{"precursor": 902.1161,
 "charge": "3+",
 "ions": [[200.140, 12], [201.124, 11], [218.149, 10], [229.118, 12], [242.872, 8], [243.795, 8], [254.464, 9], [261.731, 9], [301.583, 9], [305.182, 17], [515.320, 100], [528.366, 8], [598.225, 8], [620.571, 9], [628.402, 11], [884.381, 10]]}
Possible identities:
- VEETYDFLYQLFADNDLIPISAK: 0.90
Mods: none
Formula: C126H186N26O40
Monoisotopic mass: 2703.3320 Da
Error: -2.0 ppm
Explained intensity: 69%
Backbone bonds with an ion: 5 of 22
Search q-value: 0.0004
Measured neutral mass: 2703.326 Da
Order taken from the database: V1-E2, E3-L17, P19-I20, A22-K23
Ion assignments:
  200.140 y2-H2O
  201.124 a2
  218.149 y2
  229.118 b2
  305.182 y3
  515.320 y5
  628.402 y6

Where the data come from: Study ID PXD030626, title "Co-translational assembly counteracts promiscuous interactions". Taxon: Saccharomyces cerevisiae. Strep-Tactin affinity pull-down eluates reduced (TCEP), alkylated (IAA), S-trap tryptic digestion, OASIS desalting; nano-LC C18 (50 cm) 90 min gradient, data-dependent HCD on Orbitrap Fusion Lumos. Digestion protease: trypsin. Acquisition instrument: Orbitrap Fusion Lumos. The peak lists were processed by MaxQuant, which moves fragments of known charge to their 1+ m/z.